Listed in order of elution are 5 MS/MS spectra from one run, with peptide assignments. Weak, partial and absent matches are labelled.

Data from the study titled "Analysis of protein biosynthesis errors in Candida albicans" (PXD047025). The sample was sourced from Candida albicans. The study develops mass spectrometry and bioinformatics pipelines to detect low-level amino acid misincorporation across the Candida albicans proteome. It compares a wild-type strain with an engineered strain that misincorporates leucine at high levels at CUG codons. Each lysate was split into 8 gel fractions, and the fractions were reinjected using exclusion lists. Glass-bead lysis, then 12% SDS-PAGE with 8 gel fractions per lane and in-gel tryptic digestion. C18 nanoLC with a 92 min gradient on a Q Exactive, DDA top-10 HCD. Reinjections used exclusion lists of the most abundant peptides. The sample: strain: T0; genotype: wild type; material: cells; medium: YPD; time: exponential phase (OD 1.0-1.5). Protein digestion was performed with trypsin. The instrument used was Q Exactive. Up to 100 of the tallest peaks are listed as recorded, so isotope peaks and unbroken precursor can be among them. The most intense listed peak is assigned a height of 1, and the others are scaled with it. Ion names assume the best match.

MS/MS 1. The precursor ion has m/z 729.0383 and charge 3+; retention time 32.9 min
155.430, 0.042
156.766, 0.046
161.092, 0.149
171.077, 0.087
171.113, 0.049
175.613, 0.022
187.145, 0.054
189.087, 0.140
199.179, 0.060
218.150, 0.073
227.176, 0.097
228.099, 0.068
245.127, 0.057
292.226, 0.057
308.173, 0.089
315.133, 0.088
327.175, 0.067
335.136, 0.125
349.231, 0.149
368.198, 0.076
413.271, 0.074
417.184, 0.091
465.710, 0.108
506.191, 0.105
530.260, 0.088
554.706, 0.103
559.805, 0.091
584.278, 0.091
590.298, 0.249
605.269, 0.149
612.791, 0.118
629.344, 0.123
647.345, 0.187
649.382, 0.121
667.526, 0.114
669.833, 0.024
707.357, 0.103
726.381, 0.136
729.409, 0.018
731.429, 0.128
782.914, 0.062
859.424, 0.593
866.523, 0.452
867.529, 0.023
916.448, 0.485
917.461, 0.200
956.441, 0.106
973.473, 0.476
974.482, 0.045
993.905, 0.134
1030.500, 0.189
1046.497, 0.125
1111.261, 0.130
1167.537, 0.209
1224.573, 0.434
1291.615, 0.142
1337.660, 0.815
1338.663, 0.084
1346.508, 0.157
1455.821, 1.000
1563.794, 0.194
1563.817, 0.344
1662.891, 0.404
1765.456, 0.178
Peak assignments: y5 at 647.35; y7 +PD at 859.42; y8 +N at 973.47; y9 +H(+57.02) at 1167.54; y9^2+ at 584.28; y10 +G at 1224.57; y10^2+ at 612.79; y11 +I at 1337.66; y13 +II at 1563.82; y14 +V at 1662.89; b2 +TS at 189.09; y5-18 at 629.34; y8-17 at 956.44; b2-18 at 171.08; b3-18 at 228.10; b5-17 at 506.19; a2 at 161.09; int IG at 171.11; int II-28 at 199.18; int II at 227.18; int GNY at 335.14; y8 13C at 974.48; y11 13C at 1338.66
Best candidate: TSGNYVIIIGH(+57.02)NPDENKTR
Estimated probability: 70%
Not ruled out: TSGNYVIIIGHNPD(+57.02)ENKTR [5%]; none of these [25%]
Measured neutral mass: 2184.093 Da

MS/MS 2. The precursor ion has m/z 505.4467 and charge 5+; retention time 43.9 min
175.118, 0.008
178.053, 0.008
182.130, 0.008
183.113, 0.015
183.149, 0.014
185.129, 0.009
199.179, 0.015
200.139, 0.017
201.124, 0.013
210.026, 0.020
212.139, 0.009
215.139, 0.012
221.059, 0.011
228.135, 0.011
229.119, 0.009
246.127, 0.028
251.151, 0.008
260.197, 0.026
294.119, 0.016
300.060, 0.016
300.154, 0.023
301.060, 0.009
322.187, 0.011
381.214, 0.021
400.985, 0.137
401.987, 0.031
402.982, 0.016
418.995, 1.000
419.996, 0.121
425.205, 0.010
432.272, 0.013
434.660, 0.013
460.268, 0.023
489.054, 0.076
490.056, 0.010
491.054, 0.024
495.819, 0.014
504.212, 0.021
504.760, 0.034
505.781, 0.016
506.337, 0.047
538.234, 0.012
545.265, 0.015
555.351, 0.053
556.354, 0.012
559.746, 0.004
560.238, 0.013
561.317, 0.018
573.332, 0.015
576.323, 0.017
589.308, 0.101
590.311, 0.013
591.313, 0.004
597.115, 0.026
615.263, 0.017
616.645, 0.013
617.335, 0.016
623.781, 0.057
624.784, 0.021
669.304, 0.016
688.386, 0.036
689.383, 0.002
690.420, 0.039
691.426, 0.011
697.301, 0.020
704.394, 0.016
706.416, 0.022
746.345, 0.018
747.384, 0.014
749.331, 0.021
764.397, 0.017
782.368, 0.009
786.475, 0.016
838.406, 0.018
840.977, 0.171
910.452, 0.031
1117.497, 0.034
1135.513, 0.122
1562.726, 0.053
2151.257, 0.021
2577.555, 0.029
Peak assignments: y5 at 747.38; y9 at 1135.51; y12^2+ +DLQ at 746.35; y13 +A at 1562.73; y14^2+ +L at 838.41; b4 at 460.27; b5 +E at 589.31; b6 +V at 688.39; y9-18 at 1117.50; y9-17^2+ at 559.75; y10-17^2+ at 623.78; a4 at 432.27; a5 at 561.32; b5 13C at 590.31; b5 13C2 at 591.31
Best candidate: GRVFEVC(+57.02)LADLQGSEDH(+57.02)SYRK
Estimated probability: 30%
Not ruled out: none of these [70%]
Measured neutral mass: 2522.197 Da

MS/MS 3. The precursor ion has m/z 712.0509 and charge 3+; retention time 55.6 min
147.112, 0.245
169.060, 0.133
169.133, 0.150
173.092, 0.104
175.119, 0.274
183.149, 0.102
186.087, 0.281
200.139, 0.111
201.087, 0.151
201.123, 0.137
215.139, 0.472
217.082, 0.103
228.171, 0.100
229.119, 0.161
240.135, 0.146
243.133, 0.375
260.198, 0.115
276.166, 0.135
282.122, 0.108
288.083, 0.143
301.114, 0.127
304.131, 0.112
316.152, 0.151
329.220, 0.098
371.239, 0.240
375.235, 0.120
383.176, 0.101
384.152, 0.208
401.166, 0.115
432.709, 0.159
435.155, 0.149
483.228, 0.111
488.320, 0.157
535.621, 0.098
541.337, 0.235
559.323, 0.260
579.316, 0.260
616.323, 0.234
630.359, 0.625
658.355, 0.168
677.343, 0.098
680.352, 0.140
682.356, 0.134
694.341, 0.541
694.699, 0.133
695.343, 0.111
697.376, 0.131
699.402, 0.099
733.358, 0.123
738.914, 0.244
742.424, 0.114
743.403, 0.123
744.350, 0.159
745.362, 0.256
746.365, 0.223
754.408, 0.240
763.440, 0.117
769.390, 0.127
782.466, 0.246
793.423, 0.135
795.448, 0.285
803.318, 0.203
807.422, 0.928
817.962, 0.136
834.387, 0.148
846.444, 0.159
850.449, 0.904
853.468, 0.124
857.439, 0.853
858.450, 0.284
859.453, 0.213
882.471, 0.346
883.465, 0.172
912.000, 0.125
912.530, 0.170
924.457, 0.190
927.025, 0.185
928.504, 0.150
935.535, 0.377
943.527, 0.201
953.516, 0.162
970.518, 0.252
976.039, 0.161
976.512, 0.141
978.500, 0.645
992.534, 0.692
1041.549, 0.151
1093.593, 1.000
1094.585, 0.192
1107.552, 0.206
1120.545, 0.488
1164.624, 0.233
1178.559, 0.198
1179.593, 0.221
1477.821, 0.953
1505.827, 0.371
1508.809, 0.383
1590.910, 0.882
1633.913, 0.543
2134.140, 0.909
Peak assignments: y1 +K at 147.11; y2 +I at 260.20; y4 +D(+57.02)F at 579.32; y5 +D at 694.34; y6 +I at 807.42; y7 +K at 935.54; y8 +G at 992.53; y9 +T at 1093.59; y10 +A at 1164.62; y13 +IDL at 1505.83; y14 +K at 1633.91; b2 +AN at 186.09; b3 +D at 301.11; b7 at 742.42; b8 +D at 857.44; b9 +L at 970.52; b10 +A at 1041.55; y11-18^2+ at 630.36; b2-17 at 169.06; b4-18 at 384.15; b5-18 at 483.23; parent at 2134.14; int DTV at 316.15; int TVK at 329.22; int IDD(+57.02) at 401.17; y5 13C at 695.34; b8 13C at 858.45; b8 13C2 at 859.45
Best candidate: ANDTVKIDLATGKIDD(+57.02)FIK
Estimated probability: 70%
Not ruled out: none of these [30%]
Measured neutral mass: 2133.131 Da

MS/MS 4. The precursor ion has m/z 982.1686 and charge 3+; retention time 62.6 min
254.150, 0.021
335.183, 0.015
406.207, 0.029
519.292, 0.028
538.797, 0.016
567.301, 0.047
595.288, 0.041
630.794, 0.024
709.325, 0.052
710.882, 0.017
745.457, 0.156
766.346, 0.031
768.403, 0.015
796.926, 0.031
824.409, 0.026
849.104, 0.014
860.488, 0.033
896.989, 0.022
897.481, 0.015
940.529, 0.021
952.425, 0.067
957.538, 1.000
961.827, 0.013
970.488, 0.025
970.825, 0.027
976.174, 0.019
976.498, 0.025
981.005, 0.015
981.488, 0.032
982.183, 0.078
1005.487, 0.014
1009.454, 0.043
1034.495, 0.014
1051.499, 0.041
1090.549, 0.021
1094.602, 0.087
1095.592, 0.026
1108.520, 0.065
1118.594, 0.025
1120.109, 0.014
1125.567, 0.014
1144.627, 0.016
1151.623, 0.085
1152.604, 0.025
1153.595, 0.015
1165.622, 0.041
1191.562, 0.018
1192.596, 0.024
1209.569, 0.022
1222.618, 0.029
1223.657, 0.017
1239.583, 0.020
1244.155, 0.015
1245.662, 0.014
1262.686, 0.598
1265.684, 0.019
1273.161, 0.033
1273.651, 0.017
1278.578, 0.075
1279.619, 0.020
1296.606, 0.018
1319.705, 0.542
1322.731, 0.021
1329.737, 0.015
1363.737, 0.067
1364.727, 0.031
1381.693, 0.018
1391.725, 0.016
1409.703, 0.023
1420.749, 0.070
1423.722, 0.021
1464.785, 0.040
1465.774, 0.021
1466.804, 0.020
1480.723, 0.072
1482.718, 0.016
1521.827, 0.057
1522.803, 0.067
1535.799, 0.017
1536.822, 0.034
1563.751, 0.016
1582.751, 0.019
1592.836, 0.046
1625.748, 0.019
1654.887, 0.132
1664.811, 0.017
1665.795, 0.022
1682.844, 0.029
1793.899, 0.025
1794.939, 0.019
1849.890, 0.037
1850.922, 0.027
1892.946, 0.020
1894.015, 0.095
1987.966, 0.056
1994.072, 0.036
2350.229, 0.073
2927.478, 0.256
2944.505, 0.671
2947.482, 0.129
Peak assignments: no assignments
Best candidate: not identified
Measured neutral mass: 2943.484 Da

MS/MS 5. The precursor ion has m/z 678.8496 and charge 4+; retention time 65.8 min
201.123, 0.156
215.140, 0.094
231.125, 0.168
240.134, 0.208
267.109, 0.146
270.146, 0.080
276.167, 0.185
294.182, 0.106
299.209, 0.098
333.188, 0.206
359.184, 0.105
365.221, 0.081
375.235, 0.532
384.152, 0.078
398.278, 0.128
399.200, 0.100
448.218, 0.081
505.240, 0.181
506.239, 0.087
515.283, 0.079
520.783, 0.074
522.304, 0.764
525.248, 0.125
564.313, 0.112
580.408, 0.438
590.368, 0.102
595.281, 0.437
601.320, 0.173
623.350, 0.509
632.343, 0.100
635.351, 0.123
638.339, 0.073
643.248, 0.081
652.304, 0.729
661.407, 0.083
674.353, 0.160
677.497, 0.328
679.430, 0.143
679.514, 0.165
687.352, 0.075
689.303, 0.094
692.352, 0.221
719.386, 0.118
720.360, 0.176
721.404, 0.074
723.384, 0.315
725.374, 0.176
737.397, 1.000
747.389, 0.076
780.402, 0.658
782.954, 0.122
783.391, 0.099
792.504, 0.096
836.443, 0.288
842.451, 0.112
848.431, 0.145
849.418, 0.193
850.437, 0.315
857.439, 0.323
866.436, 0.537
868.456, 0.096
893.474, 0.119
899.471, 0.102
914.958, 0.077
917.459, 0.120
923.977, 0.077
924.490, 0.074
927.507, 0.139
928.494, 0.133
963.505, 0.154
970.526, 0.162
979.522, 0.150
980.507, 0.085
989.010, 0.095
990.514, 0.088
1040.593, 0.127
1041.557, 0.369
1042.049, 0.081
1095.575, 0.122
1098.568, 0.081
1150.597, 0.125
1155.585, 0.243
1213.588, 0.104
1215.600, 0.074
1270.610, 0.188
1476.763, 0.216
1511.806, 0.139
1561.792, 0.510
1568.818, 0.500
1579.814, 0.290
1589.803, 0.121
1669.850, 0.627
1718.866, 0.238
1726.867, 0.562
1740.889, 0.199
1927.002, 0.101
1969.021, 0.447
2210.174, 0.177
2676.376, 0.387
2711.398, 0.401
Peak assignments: y2 +TR at 276.17; y3 +V at 375.24; y4 +F at 522.30; y5 +T at 623.35; y6 +N at 737.40; y7 +E at 866.44; y8 +L at 979.52; y13^3+ at 515.28; b16^2+ at 923.98; y6-18 at 719.39; y7-18 at 848.43; y7-17 at 849.42; y11-18^2+ at 638.34; b2-18 at 240.13; parent-18^4+ at 674.35
Best candidate: EKH(+57.02)EGGFDLVHIKDALENTFVTR
Estimated probability: 10%
Not ruled out: EKHEGGFDLVH(+57.02)IKDALENTFVTR [5%]; EKHEGGFD(+57.02)LVHIKDALENTFVTR [5%]; EKHEGGFDLVHIKD(+57.02)ALENTFVTR [5%]; none of these [75%]
Measured neutral mass: 2711.369 Da